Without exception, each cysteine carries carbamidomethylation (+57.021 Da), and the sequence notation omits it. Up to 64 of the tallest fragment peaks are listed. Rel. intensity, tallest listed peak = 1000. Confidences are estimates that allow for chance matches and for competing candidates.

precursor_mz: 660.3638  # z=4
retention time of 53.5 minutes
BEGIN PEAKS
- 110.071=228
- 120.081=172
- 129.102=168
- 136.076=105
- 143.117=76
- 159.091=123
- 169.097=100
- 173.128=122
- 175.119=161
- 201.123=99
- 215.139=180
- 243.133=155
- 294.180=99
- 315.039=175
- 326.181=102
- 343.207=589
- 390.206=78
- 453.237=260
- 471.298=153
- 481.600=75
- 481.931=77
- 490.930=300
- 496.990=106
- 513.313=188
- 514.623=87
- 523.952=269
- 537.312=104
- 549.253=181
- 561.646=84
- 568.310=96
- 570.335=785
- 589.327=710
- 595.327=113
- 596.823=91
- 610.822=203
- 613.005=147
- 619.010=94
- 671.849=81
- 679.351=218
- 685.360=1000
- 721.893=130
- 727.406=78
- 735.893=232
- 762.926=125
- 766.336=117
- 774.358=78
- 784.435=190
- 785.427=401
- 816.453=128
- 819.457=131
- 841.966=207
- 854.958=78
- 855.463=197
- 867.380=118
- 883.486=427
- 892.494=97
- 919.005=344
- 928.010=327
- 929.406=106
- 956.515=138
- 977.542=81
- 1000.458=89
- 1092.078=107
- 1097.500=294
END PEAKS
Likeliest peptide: KGLDREQ(deam)AALHHLVLTAVDGGIPAR
How sure: 99%
Alternative assignments: -
Modified residues: deamidation on Q7 | Theoretical neutral mass: 2637.4351 Da | Backbone bonds with an ion: 13 of 24 | Species: Homo sapiens | Precursor neutral mass: 2637.426 Da | Residues whose order the peaks leave open: K1-R5, E6-H11, D19-G20, P23-A24
Interpreted peaks: y7 at 685.360, b5 at 570.335, y3 at 343.207, b16-18^2 at 883.486, b14^2 at 785.427, b17-18^2 at 919.005, b17^2 at 928.010, b13^3 at 490.930, b14^3 at 523.952, b12^3 at 453.237, b13^2 at 735.893, immonium H at 110.071, b12^2 at 679.351, b15^2 at 841.966, b11^2 at 610.822, y9 at 855.463, y8 at 784.435, y5 at 513.313, int LT at 215.139, y1 at 175.119, y10 at 956.515, b16^3 at 595.327, b21^2 at 1092.078, y3-17 at 326.181, b2-17 at 169.097, b16^2 at 892.494, b17^3 at 619.010, b15^3 at 561.646, b18^2 at 977.542

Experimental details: Organism: Homo sapiens. Proteolysis: trypsin. Fragmentation = HCD.